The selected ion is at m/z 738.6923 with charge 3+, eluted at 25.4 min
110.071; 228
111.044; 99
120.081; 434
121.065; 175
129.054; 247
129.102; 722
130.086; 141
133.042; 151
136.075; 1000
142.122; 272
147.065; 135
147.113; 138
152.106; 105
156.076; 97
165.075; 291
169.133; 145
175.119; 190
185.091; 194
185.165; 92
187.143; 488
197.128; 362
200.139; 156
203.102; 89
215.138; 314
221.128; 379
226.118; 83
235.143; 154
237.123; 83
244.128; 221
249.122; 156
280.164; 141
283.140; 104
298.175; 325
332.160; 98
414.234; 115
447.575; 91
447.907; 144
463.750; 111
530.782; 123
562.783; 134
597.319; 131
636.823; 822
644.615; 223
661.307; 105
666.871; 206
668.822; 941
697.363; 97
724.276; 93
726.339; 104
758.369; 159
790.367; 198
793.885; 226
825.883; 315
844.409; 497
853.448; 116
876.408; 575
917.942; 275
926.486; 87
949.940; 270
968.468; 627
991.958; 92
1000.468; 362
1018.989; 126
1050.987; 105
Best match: LTTFTAQDPDRYM(ox)QQNIR, high, 99%
PTMs: oxidation on M13
Monoisotopic mass: 2213.0535 Da
Matched intensity: 64%
From protein: Cadherin-2 (CDH2, P19022)
Location: 516-533
Neutral mass: 2213.055 Da
Residues the ladder does not order: P9-D10, Y12-I17
Peak identities: 120.081 imm. F, 136.075 imm. Y, 175.119 y1, 185.091 int. TT-H2O, 187.143 a2, 197.128 b2-H2O, 203.102 int. TT, 215.138 b2, 221.128 int. TF-CO, 249.122 int. TF, 298.175 b3-H2O, 530.782 y8-CH4SO 2+, 562.783 y8 2+, 636.823 y10-CH4SO 2+, 668.822 y10 2+, 726.339 y11 2+, 758.369 y12-CH4SO 2+, 790.367 y12 2+, 793.885 y13-CH4SO 2+, 825.883 y13 2+, 844.409 y14-CH4SO 2+, 876.408 y14 2+, 917.942 y15-CH4SO 2+, 949.940 y15 2+, 968.468 y7, 991.958 y16-NH3 2+, 1000.468 y16 2+, 1018.989 y17-CH4SO 2+, 1050.987 y17 2+

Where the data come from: Taxonomy: Homo sapiens. Sample details: material: urine; clinical group: healthy; extract: protein fraction (ultrafiltration retentate, digested); fraction: fraction 6; method: LC-MS/MS, Q Exactive. The method of fragmentation was HCD.